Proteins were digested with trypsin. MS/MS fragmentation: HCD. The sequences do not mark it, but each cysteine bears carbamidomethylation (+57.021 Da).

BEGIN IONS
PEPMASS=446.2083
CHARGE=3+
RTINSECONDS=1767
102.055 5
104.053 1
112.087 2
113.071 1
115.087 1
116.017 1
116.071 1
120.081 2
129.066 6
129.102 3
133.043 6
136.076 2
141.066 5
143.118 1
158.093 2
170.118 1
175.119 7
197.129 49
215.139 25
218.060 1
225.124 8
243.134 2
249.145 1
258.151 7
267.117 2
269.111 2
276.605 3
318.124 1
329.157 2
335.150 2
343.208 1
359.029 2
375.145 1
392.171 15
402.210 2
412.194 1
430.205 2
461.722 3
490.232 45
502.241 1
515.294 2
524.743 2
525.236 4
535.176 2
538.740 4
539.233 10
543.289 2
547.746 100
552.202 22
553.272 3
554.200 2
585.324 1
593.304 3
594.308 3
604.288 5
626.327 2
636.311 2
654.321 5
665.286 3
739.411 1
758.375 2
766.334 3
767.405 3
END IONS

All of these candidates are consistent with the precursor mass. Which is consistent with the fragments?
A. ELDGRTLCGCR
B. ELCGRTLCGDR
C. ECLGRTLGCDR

Which one? A, ELDGRTLCGCR.

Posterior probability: 0.99
Peaks accounted for: y9^2 = 547.75, y8^2 = 490.23, a2 = 215.14, y4 = 552.20, y3 = 392.17, y9-NH3^2 = 539.23, b2-H2O = 225.12, y1 = 175.12, imm. C(cam) = 133.04, b6-H2O = 654.32, y10^2 = 604.29, a1 = 102.06, y9-H2O^2 = 538.74, y6 = 766.33, y4^2 = 276.61, y5 = 665.29, y7^2 = 461.72, b5-H2O = 553.27, b7-H2O = 767.41, int(DGRT) = 430.21, y4-NH3 = 535.18, int(DGR) = 329.16, y2 = 335.15, y1-NH3 = 158.09, imm. R-NH3 = 112.09, b2 = 243.13, y3-NH3 = 375.15, int(CG) = 218.06, y2-NH3 = 318.12